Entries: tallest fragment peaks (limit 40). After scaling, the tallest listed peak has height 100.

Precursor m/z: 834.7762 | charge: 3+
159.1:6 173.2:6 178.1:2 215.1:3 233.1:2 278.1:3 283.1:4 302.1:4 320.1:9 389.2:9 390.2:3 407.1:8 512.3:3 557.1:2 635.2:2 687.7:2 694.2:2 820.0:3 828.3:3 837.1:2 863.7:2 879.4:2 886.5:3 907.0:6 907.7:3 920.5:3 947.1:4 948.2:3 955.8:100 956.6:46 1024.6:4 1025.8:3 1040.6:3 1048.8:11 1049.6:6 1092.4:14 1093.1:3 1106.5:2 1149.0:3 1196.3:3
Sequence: [Acetyl]-YNSWPSSLQELLRPTFPGVIR
Match probability: 0.85
Mass error: +0.0 ppm
Share of listed intensity explained: 62%
Bond coverage: 8 of 20
Neutral mass: 2501.307 Da
Order taken from the database: Y1-N2, L8-E10, L11-R13, P14-R21
Fragment assignments: 159.1 imm. W, 178.1 a1, 302.1 b2-18, 320.1 b2, 389.2 b3-18 or b6(2+), 407.1 b3, 635.2 y11(2+), 820.0 y14(2+), 863.7 y15(2+), 886.5 y8, 907.0 y16(2+), 955.8 y17(2+), 1024.6 y9-18, 1025.8 y9-18 iso1, 1048.8 y18(2+), 1092.4 y19(2+)

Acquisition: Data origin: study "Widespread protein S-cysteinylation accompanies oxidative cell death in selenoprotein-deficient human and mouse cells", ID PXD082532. Species listed for the study: Homo sapiens and Mus musculus. Experimental condition: extract: in-gel tryptic digest. Peptides were produced with trypsin as the protease. The mass spectrometer used was Orbitrap Fusion Lumos, with HCD as the fragmentation method. Fragment tolerance: 0.5 m/z.